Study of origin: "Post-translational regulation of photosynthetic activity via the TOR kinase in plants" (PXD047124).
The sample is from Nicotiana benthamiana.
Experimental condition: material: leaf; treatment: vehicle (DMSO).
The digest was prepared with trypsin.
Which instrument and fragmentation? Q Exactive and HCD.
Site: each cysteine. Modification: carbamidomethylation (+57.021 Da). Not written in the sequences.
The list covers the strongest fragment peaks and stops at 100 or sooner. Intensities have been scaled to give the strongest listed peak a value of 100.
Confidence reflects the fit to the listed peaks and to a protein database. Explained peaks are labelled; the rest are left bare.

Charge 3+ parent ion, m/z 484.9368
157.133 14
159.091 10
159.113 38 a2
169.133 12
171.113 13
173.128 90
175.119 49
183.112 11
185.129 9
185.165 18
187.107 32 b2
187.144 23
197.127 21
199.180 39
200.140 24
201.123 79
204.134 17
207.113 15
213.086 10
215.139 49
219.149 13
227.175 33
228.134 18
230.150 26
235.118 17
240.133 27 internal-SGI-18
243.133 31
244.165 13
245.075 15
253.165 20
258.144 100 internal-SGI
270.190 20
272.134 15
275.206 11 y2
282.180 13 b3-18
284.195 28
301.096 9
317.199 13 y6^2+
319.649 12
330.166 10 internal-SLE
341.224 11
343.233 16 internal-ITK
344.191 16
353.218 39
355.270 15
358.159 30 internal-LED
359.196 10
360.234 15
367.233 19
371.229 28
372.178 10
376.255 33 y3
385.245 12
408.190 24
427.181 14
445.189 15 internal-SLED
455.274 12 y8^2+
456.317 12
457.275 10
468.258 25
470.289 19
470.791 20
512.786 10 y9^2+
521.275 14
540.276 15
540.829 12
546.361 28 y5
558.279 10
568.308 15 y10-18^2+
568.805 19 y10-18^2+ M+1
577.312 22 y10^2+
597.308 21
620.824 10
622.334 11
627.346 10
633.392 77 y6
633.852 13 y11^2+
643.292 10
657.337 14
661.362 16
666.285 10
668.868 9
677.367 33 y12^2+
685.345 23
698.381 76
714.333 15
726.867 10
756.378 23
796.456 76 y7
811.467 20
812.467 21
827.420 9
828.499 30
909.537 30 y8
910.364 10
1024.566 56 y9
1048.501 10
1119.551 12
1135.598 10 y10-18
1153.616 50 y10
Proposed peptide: VSLEDLYSGITKK (confidence 0.99)
PTMs: none | Chemical formula: C65H109N15O22 | Calculated mass: 1451.7872 Da | Precursor error: +1.0 ppm | Matched intensity: 35% | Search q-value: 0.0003 | Observed mass: 1451.789 Da